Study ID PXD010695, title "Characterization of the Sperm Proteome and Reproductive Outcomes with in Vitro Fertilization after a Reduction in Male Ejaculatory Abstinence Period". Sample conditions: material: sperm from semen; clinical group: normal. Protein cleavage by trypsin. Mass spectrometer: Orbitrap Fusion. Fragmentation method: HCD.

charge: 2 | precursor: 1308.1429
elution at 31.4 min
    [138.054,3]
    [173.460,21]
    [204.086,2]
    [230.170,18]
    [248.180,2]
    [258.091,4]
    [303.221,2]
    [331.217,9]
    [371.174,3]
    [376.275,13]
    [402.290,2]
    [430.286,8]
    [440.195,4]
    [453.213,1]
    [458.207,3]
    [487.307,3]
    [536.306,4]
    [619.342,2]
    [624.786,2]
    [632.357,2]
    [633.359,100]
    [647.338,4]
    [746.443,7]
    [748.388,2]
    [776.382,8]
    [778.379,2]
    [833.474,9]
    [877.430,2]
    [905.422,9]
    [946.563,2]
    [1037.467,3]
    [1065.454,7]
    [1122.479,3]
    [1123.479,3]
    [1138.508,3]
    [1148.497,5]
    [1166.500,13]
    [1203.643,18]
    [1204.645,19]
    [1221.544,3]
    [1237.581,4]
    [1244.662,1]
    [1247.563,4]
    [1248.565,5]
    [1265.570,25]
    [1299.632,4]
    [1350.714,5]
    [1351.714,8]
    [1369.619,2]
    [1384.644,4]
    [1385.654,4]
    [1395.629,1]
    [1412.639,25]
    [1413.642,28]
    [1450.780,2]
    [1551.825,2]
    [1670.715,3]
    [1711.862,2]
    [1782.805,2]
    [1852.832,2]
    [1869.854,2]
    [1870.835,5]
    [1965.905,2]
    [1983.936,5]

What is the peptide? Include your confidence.
[+229.1629]-TVGC[+57.0215]EEC[+57.0215]TVFPC[+57.0215]LSIPC[+57.0215]K[+229.1629]
Estimated confidence: very high

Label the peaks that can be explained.
mz,ion
230.170,whole tag
258.091,internal PC[+57.0215]
303.221,a1
331.217,b1
371.174,internal PC[+57.0215]L
376.275,y1
402.290,a2
430.286,b2
458.207,internal PC[+57.0215]LS
487.307,b3
536.306,y2
619.342,a4
633.359,y3
647.338,b4
746.443,y4
748.388,a5
776.382,b5
833.474,y5
877.430,a6
905.422,b6
946.563,y6
1065.454,b7
1138.508,a8
1148.497,b8-H2O
1166.500,b8
1203.643,y8
1204.645,y8 iso1
1237.581,a9
1247.563,b9-H2O
1248.565,b9-H2O iso1
1265.570,b9
1299.632,p-NH3 2+
1350.714,y9
1351.714,y9 iso1
1384.644,a10
1385.654,a10 iso1
1412.639,b10
1413.642,b10 iso1
1782.805,b13

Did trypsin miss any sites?
No, none.

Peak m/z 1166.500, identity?
m/z: 1166.500 | Ion: b8 | Description: the first 8 residues (TVGCEECT), charge 1+